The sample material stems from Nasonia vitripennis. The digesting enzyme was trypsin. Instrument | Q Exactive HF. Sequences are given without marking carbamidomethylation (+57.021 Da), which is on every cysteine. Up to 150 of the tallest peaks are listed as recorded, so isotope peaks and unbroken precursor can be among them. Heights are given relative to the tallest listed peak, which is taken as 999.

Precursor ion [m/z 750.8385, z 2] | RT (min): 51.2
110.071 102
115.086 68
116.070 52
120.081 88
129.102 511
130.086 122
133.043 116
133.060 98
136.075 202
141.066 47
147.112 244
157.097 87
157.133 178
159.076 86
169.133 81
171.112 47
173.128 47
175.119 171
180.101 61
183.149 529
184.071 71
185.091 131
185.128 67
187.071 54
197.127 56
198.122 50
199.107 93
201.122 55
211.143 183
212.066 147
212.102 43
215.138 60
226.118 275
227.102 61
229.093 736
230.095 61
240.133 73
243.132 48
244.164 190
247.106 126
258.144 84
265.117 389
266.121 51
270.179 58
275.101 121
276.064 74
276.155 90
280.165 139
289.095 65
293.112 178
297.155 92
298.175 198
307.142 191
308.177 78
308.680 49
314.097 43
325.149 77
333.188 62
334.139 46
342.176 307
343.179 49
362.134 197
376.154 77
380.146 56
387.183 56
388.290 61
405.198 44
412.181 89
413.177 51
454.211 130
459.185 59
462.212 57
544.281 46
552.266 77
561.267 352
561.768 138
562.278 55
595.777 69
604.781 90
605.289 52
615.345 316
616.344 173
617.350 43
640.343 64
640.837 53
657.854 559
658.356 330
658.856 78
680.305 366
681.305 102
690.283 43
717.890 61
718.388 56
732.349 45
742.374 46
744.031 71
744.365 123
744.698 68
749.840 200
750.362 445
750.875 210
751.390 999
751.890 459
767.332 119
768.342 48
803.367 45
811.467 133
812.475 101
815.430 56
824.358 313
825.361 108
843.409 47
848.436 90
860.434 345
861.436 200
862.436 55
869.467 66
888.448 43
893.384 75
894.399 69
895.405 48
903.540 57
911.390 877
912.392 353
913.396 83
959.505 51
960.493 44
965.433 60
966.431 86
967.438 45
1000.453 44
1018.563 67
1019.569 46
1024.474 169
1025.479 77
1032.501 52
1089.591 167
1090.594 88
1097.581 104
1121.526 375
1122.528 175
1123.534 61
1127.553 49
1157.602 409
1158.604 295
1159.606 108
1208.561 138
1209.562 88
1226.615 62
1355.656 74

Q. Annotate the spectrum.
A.
* 147.11 = y1 +K
* 307.14 = y2 +C
* 454.21 = y3 +F
* 680.31 = y5 +PE
* 767.33 = y6 +S
* 824.36 = y7 +G
* 911.39 = y8 +S
* 1024.47 = y9 +I
* 1121.53 = y10 +P
* 561.27 = y10++
* 1208.56 = y11 +S
* 604.78 = y11++
* 293.11 = b2 +EY
* 380.15 = b3 +S
* 129.10 = y1-H2O
* 130.09 = y1-NH3
* 893.38 = y8-H2O
* 552.27 = y10-H2O++
* 595.78 = y11-H2O++
* 275.10 = b2-H2O
* 362.13 = b3-H2O
* 459.19 = b4-H2O
* 265.12 = a2
* 240.13 = int(ISG-H2O)
* 258.14 = int(ISG)
* 280.17 = int(SPI-H2O)
* 298.18 = int(SPI)
* 120.08 = immonium F
* 133.04 = immonium C(cam)
* 136.08 = immonium Y
* 266.12 = a2 M+1
* 561.77 = y10++ M+1
* 681.31 = y5 M+1
* 768.34 = y6 M+1
* 825.36 = y7 M+1
* 912.39 = y8 M+1
* 913.40 = y8 M+2
* 1025.48 = y9 M+1
* 1122.53 = y10 M+1
* 1123.53 = y10 M+2
* 1209.56 = y11 M+1

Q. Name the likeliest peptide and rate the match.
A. EYSPISGSPEFCK (99%)
Probably mixed in: NNLPTVPSTIGEEK, 2+, precursor 749.89. Ions: b2 229.09, y2 276.16, b3 342.18, y3 405.20, y8 860.43, y9 959.51, y11 1157.60